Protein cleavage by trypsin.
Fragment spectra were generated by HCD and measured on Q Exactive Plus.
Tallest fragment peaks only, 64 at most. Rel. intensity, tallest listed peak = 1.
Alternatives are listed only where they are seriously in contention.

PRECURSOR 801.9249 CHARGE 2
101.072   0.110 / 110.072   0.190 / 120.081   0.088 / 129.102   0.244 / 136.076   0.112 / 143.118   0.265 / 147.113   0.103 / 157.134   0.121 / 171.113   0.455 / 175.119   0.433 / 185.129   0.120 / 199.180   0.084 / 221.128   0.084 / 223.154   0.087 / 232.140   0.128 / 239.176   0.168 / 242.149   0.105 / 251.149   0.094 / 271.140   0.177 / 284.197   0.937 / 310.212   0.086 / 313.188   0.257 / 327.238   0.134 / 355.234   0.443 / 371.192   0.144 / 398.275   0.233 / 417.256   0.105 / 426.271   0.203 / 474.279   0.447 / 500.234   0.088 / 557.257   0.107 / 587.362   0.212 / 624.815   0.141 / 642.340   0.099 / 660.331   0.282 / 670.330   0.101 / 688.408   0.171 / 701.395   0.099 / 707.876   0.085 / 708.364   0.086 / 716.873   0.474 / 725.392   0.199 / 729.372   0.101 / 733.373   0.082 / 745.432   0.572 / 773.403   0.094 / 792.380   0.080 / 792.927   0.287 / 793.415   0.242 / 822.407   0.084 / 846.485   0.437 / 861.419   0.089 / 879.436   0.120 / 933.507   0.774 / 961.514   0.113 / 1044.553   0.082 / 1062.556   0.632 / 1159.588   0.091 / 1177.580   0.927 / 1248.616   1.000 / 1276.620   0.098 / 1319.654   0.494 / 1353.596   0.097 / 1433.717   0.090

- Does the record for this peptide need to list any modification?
  Yes, it has a diglycine remnant of ubiquitin on K14.

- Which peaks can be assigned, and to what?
  - 1248.616: y11
- 284.197: b3
- 1177.580: y10
- 933.507: y8
- 1062.556: y9
- 745.432: y6
- 1319.654: y12
- 716.873: y13^2
- 171.113: b2
- 474.279: y3
- 355.234: b4
- 846.485: y7
- 175.119: y1
- 792.927: precursor-18^2
- 660.331: y12^2
- 143.118: a2
- 793.415: precursor-17^2
- 398.275: a5
- 587.362: y4
- 426.271: b5
- 688.408: y5
- 371.192: int LAAD
- 624.815: y11^2
- 327.238: a4
- 157.134: int LA-28
- 185.129: int LA
- 417.256: y2
- 708.364: y13-17^2

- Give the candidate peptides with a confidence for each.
  GILAADESTGTIGK[GG]R [99%]

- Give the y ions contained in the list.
  y1, y2, y3, y4, y5, y6, y7, y8, y9, y10, y11, y12 and y13.

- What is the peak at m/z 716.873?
  m/z 716.873 is identified as y13^2, representing the last 13 residues (LAADESTGTIGKR), charge 2+.

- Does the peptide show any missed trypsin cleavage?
  Zero.

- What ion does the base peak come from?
  The signal at m/z 1248.616 corresponds to y11, namely the last 11 residues (ADESTGTIGKR), charge 1+.